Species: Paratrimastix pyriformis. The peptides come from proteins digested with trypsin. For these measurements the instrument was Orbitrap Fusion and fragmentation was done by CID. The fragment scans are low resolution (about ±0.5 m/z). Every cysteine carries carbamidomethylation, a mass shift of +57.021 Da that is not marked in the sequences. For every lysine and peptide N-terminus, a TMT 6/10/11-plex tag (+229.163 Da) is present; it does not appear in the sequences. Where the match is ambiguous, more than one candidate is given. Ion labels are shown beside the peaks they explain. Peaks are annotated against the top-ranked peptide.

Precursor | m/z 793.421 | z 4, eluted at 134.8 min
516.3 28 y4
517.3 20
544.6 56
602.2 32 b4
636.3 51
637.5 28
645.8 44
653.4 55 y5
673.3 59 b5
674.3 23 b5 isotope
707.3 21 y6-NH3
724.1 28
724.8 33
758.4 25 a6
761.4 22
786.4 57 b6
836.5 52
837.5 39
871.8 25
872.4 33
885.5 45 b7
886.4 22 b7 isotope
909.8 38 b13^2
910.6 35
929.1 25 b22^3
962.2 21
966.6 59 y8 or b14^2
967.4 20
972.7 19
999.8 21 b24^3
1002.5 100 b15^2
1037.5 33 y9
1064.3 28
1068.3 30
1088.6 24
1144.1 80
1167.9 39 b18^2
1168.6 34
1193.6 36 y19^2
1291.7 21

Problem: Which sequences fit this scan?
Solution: GTVDAIVCGEDKDLAMAELAHEVLR
Est. probability: 99%